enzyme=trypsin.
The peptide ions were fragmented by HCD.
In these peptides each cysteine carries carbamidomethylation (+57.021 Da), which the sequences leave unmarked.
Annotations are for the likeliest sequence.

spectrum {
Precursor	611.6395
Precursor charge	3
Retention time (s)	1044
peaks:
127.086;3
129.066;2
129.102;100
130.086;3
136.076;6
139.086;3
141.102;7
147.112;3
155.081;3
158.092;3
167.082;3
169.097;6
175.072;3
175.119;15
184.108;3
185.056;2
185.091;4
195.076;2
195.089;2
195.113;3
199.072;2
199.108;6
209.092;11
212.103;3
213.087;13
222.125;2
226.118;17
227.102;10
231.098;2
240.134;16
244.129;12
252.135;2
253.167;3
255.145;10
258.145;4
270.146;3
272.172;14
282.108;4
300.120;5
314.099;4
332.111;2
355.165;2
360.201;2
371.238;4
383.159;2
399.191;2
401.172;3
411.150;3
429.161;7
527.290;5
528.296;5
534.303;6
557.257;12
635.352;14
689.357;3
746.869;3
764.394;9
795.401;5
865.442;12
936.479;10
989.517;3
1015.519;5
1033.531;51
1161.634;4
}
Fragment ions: Imm-Y (136.08), internal-PA-CO (141.10), y1-NH3 (158.09), internal-PA (169.10), y1 (175.12), internal-DP-CO (185.09), internal-DP (213.09), b2-H2O (226.12), b2-NH3 (227.10), internal-TE (231.10), internal-EK-H2O (240.13), b2 (244.13), internal-PAT-H2O (252.14), y2-NH3 (255.15), internal-EK (258.15), internal-PAT (270.15), y2 (272.17), internal-PN[+0.9840]S-H2O (282.11), internal-PN[+0.9840]S (300.12), internal-N[+0.9840]SE-H2O (314.10), internal-N[+0.9840]SE (332.11), y3 (371.24), internal-PN[+0.9840]SE (429.16), y4 (534.30), internal-PN[+0.9840]SEK (557.26), y5 (635.35), y12++ (689.36), y13++ (746.87), y6 (764.39), y14++ (795.40), y7 (865.44), y8 (936.48), y9-H2O (1015.52), y9 (1033.53), y10 (1161.63)
Putative peptide: KDPN[+0.9840]SEKPATETYVPR
Chance of being right: 98%
Mods: deamidation on N4
Elemental formula: C79H125N21O29
Theoretical neutral mass: 1831.8952 Da
Intensity explained: 61%
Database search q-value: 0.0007
Measured neutral mass: 1831.897 Da